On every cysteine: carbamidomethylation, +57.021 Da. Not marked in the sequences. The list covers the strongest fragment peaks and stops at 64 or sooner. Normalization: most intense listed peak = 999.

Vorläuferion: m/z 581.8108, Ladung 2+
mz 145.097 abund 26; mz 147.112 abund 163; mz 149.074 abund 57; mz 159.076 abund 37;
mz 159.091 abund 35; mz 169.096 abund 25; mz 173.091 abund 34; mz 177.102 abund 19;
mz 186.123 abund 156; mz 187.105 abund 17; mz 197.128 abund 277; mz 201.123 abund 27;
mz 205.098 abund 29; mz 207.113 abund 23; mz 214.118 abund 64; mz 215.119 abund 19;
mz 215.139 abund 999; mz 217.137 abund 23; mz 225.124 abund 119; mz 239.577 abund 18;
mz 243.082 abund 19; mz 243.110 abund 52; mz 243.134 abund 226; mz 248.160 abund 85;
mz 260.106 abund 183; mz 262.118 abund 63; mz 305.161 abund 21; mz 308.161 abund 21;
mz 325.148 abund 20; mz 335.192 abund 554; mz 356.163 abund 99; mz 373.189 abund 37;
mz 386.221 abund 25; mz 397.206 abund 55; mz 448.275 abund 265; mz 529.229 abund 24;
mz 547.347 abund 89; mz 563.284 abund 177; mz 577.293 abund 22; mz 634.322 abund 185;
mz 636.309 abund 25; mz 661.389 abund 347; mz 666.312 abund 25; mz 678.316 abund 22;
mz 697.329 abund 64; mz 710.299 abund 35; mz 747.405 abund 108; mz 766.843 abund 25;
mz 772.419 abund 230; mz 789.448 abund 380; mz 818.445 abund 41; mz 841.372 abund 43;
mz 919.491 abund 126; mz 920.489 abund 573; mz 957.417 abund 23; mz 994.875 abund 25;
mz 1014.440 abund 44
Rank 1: ELMQNVISTK [99%]
PTMs: none; Calculated monoisotopic mass: 1161.6064 Da; Error: +0.6 ppm; Share of listed intensity explained: 73%; Bonds covered: 8 of 9; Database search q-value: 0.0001; Measured neutral mass: 1161.607 Da; Order not fixed by the main ion series: E1-L2
Annotated peaks:
m/z 147.112: y1
m/z 186.123: int NV-CO
m/z 201.123: int IS
m/z 214.118: int NV
m/z 215.139: a2
m/z 225.124: b2-H2O
m/z 243.110: int QN
m/z 243.134: b2
m/z 248.160: y2
m/z 260.106: int MQ
m/z 335.192: y3
m/z 356.163: b3-H2O
m/z 373.189: int LMQ
m/z 386.221: y7-H2O²⁺
m/z 448.275: y4
m/z 547.347: y5
m/z 661.389: y6
m/z 697.329: b6-H2O
m/z 772.419: y7-NH3
m/z 789.448: y7
m/z 920.489: y8

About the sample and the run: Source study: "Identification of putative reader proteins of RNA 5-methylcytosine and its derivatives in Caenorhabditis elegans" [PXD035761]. Sampled organism(s): Caenorhabditis elegans. Experimental condition: material: whole worm lysate, RNA bait pulldown; time: gravid adult; medium: NGM plates with E. coli HB101. Cleaved with trypsin. For these measurements the instrument was Q Exactive. Note that fragments of known charge are reported as if singly charged.